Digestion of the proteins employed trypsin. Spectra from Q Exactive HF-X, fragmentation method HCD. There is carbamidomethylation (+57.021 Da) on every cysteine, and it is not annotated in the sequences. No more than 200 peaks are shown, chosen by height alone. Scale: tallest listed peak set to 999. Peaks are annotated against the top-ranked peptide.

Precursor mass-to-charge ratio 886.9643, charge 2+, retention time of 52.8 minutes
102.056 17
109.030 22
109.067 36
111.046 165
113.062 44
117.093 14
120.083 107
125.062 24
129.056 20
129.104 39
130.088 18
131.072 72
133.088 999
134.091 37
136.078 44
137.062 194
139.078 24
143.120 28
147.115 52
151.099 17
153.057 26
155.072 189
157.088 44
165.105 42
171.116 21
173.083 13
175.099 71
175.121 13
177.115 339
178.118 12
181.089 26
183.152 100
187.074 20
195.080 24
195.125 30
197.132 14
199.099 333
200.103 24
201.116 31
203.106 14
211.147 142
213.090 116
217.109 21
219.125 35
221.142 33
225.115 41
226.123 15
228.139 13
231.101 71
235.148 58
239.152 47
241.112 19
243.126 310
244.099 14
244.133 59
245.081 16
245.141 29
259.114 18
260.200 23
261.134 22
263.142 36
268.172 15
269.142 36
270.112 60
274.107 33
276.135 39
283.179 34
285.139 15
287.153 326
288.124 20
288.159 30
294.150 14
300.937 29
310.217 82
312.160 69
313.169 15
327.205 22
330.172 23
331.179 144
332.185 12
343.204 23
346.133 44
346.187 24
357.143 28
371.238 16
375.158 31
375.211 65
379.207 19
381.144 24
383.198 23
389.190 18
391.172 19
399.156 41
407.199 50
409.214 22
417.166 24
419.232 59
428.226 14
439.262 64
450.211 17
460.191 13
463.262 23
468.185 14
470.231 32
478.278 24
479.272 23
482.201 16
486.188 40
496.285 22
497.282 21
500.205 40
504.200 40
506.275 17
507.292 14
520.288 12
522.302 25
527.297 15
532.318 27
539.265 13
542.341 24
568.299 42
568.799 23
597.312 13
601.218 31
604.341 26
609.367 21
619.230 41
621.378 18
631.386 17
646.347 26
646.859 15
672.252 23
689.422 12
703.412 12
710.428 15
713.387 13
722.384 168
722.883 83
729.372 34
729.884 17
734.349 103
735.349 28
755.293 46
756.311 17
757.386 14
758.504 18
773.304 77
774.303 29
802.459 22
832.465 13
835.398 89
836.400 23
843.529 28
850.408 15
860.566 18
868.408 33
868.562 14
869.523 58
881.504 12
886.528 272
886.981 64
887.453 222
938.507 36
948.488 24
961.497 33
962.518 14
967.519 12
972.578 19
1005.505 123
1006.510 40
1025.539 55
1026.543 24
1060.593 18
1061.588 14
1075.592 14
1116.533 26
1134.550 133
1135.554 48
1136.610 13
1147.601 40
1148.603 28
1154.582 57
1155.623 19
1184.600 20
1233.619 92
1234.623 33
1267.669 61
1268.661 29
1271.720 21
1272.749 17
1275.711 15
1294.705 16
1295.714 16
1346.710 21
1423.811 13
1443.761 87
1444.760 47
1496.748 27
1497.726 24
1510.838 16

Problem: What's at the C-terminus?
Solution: K, that is, lysine.

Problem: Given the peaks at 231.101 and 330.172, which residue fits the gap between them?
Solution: The peaks are 99.071 apart, matching valine (V) with residue mass 99.068.

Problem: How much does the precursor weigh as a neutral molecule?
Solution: 1771.914 Da, from (m/z − 1.00728) × 2.

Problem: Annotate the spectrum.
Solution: 147.115 y1 +K, 407.199 y3 +ME, 734.349 y6 +PTE, 835.398 y7 +T, 948.488 y8 +I, 1005.505 y9 +G, 1134.550 y10 +E, 1233.619 y11 +V, 1346.710 y12 +L, 1443.761 y13 +P, 722.384 y13++, 231.101 b2 +ET, 330.172 b3 +V, 129.104 y1-H2O, 130.088 y1-NH3, 389.190 y3-H2O, 1116.533 y10-H2O, 213.090 b2-H2O, 312.160 b3-H2O, 409.214 b4-H2O, 522.302 b5-H2O, 102.056 a1, 203.106 a2, 722.883 y13++ iso1, 735.349 y6 iso1, 836.400 y7 iso1, 1006.510 y9 iso1, 1135.554 y10 iso1, 1234.623 y11 iso1, 1444.760 y13 iso1

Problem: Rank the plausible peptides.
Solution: ETVPLVEGITPTEMEK - near certain

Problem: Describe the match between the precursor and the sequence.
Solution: Calculated m/z 886.9530 implies an error of +12.8 ppm.

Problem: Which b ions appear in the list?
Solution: b2 and b3.

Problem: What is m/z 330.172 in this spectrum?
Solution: m/z 330.172 is labelled b3, which refers to the first 3 residues (ETV), charge 1+.